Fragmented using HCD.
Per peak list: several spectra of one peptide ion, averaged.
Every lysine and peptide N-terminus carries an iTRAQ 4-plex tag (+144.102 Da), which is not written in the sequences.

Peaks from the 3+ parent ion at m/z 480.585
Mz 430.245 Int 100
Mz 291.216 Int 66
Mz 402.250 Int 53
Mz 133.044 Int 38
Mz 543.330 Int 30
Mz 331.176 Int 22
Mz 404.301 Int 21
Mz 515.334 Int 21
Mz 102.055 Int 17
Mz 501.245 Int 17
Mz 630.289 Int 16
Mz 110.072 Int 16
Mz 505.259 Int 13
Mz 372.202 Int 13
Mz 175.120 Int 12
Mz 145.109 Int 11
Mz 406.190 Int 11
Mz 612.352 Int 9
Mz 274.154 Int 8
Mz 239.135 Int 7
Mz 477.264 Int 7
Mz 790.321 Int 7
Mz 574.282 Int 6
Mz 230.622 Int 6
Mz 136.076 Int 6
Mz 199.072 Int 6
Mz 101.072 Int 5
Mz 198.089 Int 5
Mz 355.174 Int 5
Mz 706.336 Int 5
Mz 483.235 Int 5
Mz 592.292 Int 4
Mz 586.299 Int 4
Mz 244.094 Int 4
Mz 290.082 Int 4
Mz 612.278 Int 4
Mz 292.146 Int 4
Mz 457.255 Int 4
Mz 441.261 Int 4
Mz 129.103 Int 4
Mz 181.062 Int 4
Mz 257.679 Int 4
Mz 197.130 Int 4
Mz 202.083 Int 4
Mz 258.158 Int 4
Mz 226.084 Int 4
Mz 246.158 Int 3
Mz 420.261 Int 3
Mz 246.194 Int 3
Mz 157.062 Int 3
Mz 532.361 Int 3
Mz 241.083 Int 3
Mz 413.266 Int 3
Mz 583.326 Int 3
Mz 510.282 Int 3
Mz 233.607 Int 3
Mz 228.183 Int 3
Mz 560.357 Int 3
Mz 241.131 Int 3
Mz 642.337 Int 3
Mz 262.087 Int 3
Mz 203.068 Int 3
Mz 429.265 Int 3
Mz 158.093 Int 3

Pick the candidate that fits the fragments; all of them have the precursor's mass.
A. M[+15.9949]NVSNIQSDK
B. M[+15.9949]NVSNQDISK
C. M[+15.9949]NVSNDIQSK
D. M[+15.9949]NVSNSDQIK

Candidate D.

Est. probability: 0.99
Ion assignments: 291.22 (y1); 404.30 (y2); 515.33 (y3-NH3); 505.26 (b3); 145.11 (cleaved tag); 406.19 (b2); 477.26 (a3); 574.28 (b4-H2O); 101.07 (immonium Q); 706.34 (b5); 592.29 (b4); 292.15 (b1); 441.26 (b3-CH4SO); 532.36 (y3); 642.34 (b5-CH4SO)